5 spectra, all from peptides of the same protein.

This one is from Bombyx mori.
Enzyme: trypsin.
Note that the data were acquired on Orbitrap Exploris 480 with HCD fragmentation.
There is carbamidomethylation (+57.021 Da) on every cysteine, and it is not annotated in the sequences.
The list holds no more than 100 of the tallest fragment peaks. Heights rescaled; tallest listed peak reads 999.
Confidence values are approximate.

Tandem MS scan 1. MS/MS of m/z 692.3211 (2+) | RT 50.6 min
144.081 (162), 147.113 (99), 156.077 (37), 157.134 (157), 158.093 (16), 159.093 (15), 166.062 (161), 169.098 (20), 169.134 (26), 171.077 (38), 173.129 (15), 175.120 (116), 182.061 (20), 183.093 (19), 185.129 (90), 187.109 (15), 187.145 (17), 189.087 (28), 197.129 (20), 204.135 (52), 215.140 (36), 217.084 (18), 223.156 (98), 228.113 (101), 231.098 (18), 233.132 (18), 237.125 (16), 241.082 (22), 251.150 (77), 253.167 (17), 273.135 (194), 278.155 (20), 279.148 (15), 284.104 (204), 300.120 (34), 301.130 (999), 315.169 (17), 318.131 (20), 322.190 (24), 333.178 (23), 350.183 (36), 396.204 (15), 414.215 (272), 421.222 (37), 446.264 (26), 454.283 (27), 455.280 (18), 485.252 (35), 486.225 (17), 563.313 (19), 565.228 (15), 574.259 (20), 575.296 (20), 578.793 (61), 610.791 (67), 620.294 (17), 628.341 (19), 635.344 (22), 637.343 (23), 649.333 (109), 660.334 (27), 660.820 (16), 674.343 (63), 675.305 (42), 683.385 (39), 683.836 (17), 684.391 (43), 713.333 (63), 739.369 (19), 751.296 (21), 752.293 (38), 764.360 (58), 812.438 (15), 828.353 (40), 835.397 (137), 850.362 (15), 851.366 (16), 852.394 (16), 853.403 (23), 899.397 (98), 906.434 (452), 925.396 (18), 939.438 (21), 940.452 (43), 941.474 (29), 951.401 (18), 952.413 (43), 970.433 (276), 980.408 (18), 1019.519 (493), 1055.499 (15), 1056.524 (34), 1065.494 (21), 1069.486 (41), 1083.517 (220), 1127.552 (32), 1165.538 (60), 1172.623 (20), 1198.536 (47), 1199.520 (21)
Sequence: YHIAADVEYM(ox)R (99%)
Marked peaks:
| m/z | ion |
|---|---|
| 158.093 | y1-NH3 |
| 175.120 | y1 |
| 273.135 | a2 |
| 301.130 | b2 |
| 322.190 | internal HIA |
| 396.204 | b3-H2O |
| 414.215 | b3 |
| 421.222 | y3-CH4SO |
| 485.252 | b4 |
| 578.793 | y10-CH4SO^2 |
| 610.791 | y10^2 |
| 649.333 | y5-CH4SO |
| 713.333 | y5 |
| 764.360 | y6-CH4SO |
| 828.353 | y6 |
| 835.397 | y7-CH4SO |
| 899.397 | y7 |
| 906.434 | y8-CH4SO |
| 952.413 | y8-H2O |
| 970.433 | y8 |
| 1019.519 | y9-CH4SO |
| 1083.517 | y9 |

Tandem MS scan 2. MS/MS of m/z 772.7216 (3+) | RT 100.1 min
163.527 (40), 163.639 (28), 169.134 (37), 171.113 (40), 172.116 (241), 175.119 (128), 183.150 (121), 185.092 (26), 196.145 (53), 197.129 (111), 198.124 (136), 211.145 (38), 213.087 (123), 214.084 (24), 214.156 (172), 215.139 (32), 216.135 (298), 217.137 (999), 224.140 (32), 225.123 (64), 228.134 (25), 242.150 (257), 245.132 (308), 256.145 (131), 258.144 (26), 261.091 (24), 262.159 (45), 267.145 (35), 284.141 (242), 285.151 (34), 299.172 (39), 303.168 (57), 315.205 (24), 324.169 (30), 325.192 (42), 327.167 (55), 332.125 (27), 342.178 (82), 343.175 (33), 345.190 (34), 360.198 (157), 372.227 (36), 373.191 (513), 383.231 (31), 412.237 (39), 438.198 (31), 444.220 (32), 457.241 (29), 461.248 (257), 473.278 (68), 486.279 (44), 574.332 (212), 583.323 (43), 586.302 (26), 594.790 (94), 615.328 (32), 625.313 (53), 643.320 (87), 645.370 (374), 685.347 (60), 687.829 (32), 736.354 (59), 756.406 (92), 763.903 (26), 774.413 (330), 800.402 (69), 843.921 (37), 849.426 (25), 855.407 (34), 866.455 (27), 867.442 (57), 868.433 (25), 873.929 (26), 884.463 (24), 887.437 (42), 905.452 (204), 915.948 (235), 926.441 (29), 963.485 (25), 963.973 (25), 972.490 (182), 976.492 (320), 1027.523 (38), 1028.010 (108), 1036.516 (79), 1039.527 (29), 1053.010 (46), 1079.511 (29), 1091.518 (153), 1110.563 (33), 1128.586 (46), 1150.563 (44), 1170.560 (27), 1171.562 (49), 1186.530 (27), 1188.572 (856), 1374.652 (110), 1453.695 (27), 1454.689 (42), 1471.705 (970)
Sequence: MLQLGSSKPWPDAMEAITGQR (99%)
Marked peaks:
| m/z | ion |
|---|---|
| 171.113 | internal LG |
| 175.119 | y1 |
| 185.092 | internal PD-CO |
| 197.129 | internal IT-H2O |
| 198.124 | internal SK-H2O |
| 213.087 | internal PD |
| 214.156 | internal LQ-CO |
| 215.139 | internal IT |
| 216.135 | internal SK |
| 217.137 | a2 |
| 242.150 | internal LQ |
| 245.132 | b2 |
| 256.145 | internal PW-CO |
| 258.144 | internal LGS |
| 261.091 | internal ME |
| 284.141 | internal PW |
| 299.172 | internal QLG |
| 303.168 | internal SSK |
| 343.175 | y3-NH3 |
| 360.198 | y3 |
| 373.191 | b3 |
| 412.237 | internal KPW |
| 444.220 | y4-NH3 |
| 461.248 | y4 |
| 486.279 | b4 |
| 574.332 | y5 |
| 594.790 | y11^2 |
| 645.370 | y6 |
| 687.829 | y12^2 |
| 736.354 | y13^2 |
| 756.406 | y7-H2O |
| 774.413 | y7 |
| 800.402 | y14^2 |
| 843.921 | y15^2 |
| 887.437 | y16^2 |
| 905.452 | y8 |
| 915.948 | y17^2 |
| 963.485 | y18-H2O^2 |
| 963.973 | y18-NH3^2 |
| 972.490 | y18^2 |
| 976.492 | y9 |
| 1027.523 | y19-H2O^2 |
| 1028.010 | y19-NH3^2 |
| 1036.516 | y19^2 |
| 1091.518 | y10 |
| 1128.586 | b10 |
| 1170.560 | y11-H2O |
| 1188.572 | y11 |
| 1374.652 | y12 |
| 1453.695 | y13-H2O |
| 1454.689 | y13-NH3 |
| 1471.705 | y13 |

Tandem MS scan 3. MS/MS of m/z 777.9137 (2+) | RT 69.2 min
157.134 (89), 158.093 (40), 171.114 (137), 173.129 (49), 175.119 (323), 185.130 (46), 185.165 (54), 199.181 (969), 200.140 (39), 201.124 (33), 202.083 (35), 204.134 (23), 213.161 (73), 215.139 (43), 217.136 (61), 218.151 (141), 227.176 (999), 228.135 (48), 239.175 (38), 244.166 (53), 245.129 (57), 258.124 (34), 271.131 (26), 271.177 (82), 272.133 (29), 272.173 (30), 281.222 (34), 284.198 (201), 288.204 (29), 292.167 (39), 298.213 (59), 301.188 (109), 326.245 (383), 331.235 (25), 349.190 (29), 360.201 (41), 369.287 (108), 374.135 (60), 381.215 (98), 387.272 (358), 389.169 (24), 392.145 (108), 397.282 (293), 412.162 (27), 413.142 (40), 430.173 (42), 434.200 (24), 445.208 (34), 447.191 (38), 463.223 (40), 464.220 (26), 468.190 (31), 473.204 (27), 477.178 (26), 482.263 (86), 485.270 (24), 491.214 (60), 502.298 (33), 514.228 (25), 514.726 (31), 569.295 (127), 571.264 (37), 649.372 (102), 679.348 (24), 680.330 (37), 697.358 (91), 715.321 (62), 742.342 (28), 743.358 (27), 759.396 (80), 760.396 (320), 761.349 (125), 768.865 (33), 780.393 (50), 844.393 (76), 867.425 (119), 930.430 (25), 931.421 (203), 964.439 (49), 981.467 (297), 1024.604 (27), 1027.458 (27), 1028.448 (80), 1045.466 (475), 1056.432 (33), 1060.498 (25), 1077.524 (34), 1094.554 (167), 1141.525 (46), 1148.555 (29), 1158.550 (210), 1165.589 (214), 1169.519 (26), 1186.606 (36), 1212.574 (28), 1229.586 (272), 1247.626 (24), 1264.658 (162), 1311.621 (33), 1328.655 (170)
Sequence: LIVAINSM(ox)QSTYAK (99%)
Marked peaks:
| m/z | ion |
|---|---|
| 157.134 | internal AI-CO |
| 171.114 | internal VA |
| 185.130 | internal AI |
| 185.165 | internal IV-CO |
| 199.181 | a2 |
| 200.140 | y2-H2O |
| 201.124 | y2-NH3 |
| 202.083 | internal NS |
| 213.161 | internal IV |
| 218.151 | y2 |
| 227.176 | b2 |
| 228.135 | internal IN |
| 284.198 | internal IVA |
| 326.245 | b3 |
| 369.287 | a4 |
| 381.215 | y3 |
| 397.282 | b4 |
| 477.178 | internal NSM(ox)Q |
| 482.263 | y4 |
| 514.228 | y9-H2O^2 |
| 514.726 | y9-NH3^2 |
| 569.295 | y5 |
| 571.264 | y10-NH3^2 |
| 679.348 | y6-H2O |
| 680.330 | y6-NH3 |
| 697.358 | y6 |
| 780.393 | y7-CH4SO |
| 844.393 | y7 |
| 867.425 | y8-CH4SO |
| 931.421 | y8 |
| 981.467 | y9-CH4SO |
| 1027.458 | y9-H2O |
| 1028.448 | y9-NH3 |
| 1045.466 | y9 |
| 1094.554 | y10-CH4SO |
| 1141.525 | y10-NH3 |
| 1158.550 | y10 |
| 1165.589 | y11-CH4SO |
| 1229.586 | y11 |
| 1264.658 | y12-CH4SO |
| 1311.621 | y12-NH3 |
| 1328.655 | y12 |

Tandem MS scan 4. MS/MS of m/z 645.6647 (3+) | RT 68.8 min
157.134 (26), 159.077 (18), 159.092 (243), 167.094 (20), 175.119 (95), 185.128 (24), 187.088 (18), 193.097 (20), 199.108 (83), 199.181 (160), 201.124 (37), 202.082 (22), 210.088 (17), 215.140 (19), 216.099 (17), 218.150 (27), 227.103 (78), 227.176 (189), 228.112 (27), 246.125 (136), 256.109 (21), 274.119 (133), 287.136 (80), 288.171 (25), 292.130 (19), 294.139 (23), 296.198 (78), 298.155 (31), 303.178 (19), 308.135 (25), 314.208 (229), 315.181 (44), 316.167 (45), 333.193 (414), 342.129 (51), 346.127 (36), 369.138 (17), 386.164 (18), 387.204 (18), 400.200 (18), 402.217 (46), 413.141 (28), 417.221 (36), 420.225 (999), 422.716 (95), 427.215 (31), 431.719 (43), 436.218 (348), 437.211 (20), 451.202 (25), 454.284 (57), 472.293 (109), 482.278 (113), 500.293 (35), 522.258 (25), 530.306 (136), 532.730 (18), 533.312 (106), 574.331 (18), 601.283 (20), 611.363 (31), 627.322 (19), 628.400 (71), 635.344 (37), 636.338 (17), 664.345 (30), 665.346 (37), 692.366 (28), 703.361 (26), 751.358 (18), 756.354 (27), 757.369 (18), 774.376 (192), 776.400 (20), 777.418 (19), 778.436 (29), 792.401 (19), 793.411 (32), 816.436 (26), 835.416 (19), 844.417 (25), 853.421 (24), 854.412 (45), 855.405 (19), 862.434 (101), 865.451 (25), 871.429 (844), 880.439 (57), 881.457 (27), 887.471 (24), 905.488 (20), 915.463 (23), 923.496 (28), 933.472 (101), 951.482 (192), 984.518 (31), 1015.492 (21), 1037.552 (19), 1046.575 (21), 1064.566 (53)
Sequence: KYTELGTSALPEDLNQR (99%)
Marked peaks:
| m/z | ion |
|---|---|
| 175.119 | y1 |
| 303.178 | y2 |
| 342.129 | internal PED |
| 400.200 | y3-NH3 |
| 417.221 | y3 |
| 427.215 | y7-H2O^2 |
| 431.719 | b8-H2O^2 |
| 436.218 | y7^2 |
| 522.258 | b4 |
| 530.306 | y4 |
| 627.322 | y5-H2O |
| 635.344 | b5 |
| 692.366 | b6 |
| 774.376 | y6 |
| 793.411 | b7 |
| 853.421 | y7-H2O |
| 862.434 | b8-H2O |
| 871.429 | y7 |
| 880.439 | b8 |
| 933.472 | b9-H2O |
| 951.482 | b9 |
| 984.518 | y8 |
| 1064.566 | b10 |

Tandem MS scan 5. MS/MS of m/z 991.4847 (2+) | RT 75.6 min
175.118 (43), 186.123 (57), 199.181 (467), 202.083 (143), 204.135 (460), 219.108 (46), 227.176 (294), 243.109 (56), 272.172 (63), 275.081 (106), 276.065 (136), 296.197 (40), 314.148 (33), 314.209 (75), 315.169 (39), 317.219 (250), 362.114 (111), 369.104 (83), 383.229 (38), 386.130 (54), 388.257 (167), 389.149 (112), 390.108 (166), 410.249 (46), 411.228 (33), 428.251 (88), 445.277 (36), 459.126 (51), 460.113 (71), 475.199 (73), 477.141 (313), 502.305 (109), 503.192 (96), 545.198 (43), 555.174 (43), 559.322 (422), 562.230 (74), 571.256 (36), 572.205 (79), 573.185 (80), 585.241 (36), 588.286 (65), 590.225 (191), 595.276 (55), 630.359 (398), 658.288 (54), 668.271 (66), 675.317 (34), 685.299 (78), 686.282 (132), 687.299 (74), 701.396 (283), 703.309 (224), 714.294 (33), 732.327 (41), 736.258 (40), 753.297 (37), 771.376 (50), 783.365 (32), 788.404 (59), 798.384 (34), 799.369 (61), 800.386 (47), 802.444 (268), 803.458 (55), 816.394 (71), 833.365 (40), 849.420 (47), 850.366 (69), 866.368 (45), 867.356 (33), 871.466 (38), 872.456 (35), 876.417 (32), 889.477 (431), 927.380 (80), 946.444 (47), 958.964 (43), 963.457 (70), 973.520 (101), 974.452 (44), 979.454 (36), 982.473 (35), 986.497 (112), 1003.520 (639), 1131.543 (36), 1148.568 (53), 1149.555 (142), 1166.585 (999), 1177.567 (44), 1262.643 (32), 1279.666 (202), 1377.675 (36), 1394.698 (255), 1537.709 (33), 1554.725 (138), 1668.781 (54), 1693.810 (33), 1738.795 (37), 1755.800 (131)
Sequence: LLSNCDIYNSTAAGNALGK (99%)
Marked peaks:
| m/z | ion |
|---|---|
| 186.123 | y2-H2O |
| 199.181 | a2 |
| 202.083 | internal SN |
| 204.135 | y2 |
| 227.176 | b2 |
| 243.109 | internal AGN |
| 275.081 | internal NC |
| 276.065 | internal CD |
| 296.197 | b3-H2O |
| 314.148 | internal AAGN |
| 314.209 | b3 |
| 315.169 | internal LSN |
| 317.219 | y3 |
| 362.114 | internal SNC |
| 388.257 | y4 |
| 389.149 | internal CDI |
| 390.108 | internal NCD |
| 411.228 | b4-NH3 |
| 428.251 | b4 |
| 475.199 | internal LSNC |
| 477.141 | internal SNCD |
| 502.305 | y5 |
| 503.192 | internal NCDI |
| 559.322 | y6 |
| 571.256 | b5-NH3 |
| 588.286 | b5 |
| 630.359 | y7 |
| 675.317 | a6 |
| 685.299 | b6-H2O |
| 686.282 | b6-NH3 |
| 701.396 | y8 |
| 703.309 | b6 |
| 788.404 | a7 |
| 798.384 | b7-H2O |
| 799.369 | b7-NH3 |
| 802.444 | y9 |
| 816.394 | b7 |
| 871.466 | y10-H2O |
| 872.456 | y10-NH3 |
| 889.477 | y10 |
| 979.454 | b8 |
| 986.497 | y11-NH3 |
| 1003.520 | y11 |
| 1148.568 | y12-H2O |
| 1149.555 | y12-NH3 |
| 1166.585 | y12 |
| 1262.643 | y13-NH3 |
| 1279.666 | y13 |
| 1377.675 | y14-NH3 |
| 1394.698 | y14 |
| 1537.709 | y15-NH3 |
| 1554.725 | y15 |
| 1668.781 | y16 |
| 1755.800 | y17 |

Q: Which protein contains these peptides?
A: Angiotensin-converting enzyme (B9X255).

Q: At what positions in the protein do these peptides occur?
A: KYTELGTSALPEDLNQR (109-125), LIVAINSMQSTYAK (126-139), YHIAADVEYMR (506-516), LLSNCDIYNSTAAGNALGK (546-564), MLQLGSSKPWPDAMEAITGQR (565-585).

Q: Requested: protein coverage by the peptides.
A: Residue count: 82 covered of 647 total (13%).